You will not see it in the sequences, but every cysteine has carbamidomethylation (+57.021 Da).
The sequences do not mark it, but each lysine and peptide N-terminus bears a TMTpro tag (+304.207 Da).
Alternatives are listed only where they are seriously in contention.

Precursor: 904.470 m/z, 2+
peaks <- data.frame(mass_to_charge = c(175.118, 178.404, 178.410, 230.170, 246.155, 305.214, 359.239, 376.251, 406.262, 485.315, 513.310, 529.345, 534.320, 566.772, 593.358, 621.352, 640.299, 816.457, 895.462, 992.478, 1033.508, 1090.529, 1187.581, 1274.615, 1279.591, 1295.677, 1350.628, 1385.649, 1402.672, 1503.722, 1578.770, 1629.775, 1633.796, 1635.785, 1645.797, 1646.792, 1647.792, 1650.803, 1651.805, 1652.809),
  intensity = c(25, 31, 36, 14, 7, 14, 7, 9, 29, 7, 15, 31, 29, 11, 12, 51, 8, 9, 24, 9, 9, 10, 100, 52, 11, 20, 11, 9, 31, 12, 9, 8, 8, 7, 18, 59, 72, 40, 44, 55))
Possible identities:
1. TQSPGGCSAEAVLAR, 0.99
Modified residues: only the fixed ones; Chemical formula: C68[13C]7H127N21[15N]2O26S; Bonds covered: 11 of 14; Protein's organism: Homo sapiens; Neutral mass: 1806.925 Da; Residues the ladder does not order: G6-C7, S8-E10
Matched peaks: y1 at 175.118, y2 at 246.155, whole tag at 305.214, y3 at 359.239, b1 at 406.262, y5 at 529.345, b2 at 534.320, a3 at 593.358, b3 at 621.352, y8 at 816.457, precursor-H2O^2 at 895.462, b7 at 992.478, y10 at 1033.508, y11 at 1090.529, y12 at 1187.581, y13 at 1274.615, b10 at 1279.591, b11 at 1350.628, y14-NH3 at 1385.649, y14 at 1402.672

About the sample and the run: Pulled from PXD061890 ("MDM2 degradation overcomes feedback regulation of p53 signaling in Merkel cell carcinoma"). Sample from Homo sapiens. Protein cleavage by trypsin. Fragment spectra were generated by HCD and measured on Orbitrap Fusion Lumos.